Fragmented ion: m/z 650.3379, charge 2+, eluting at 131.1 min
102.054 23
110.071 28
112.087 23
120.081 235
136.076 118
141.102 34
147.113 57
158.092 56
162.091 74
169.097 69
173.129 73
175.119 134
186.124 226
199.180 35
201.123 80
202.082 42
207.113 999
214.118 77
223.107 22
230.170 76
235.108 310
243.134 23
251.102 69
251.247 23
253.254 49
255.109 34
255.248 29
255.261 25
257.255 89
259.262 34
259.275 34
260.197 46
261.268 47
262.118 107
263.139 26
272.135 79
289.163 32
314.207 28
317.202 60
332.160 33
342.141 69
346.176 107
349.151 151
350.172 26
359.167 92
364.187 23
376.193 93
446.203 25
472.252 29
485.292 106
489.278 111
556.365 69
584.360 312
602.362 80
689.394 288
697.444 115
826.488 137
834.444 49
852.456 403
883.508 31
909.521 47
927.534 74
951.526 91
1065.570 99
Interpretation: SFNVYSIISNR (confidence 99%)
Modified residues: none
Precursor mass error: -0.5 ppm
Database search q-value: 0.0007
Measured neutral mass: 1298.661 Da
Order not shown by the fragments: S1-F2
Peak labels:
y1 175.119
y2 289.163
y3 376.193
y4 489.278
y5 602.362
y6 689.394
y7 852.456
y8 951.526
y9 1065.570
b2 235.108
b3 349.151
y1-NH3 158.092
y2-NH3 272.135
y3-NH3 359.167
y4-NH3 472.252
y7-H2O 834.444
a2 207.113
int(SI-CO) 173.129
int(NV-CO) 186.124
int(SI) 201.123
int(SN) 202.082
int(NV) 214.118
int(YS-CO) 223.107
int(YS) 251.102
int(FN) 262.118
int(VY) 263.139
int(SII) 314.207
int(VYS-H2O) 332.160
int(YSI-H2O) 346.176
int(VYS) 350.172
int(YSI) 364.187
imm. R-NH3 112.087
imm. F 120.081
imm. Y 136.076

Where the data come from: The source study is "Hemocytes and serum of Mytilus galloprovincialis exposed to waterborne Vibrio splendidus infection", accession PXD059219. Species of origin: Mytilus galloprovincialis. Hemolymph pools centrifuged into hemocytes and serum; urea/thiourea/CHAPS lysis, acetone precipitation, TCEP/IAA, trypsin digestion; TMT-10plex labelling (5 control, 5 infected), high-pH reversed-phase fractionation into 8 fractions; nanoLC-MS/MS on LTQ-Orbitrap Elite. Sample conditions: run type: fraction series; material: hemocytes; tmt mix: 5 control and 5 Vibrio splendidus infected pools; fraction: high pH fraction 5. Cleavage enzyme: trypsin. Source instrument: LTQ Orbitrap Elite.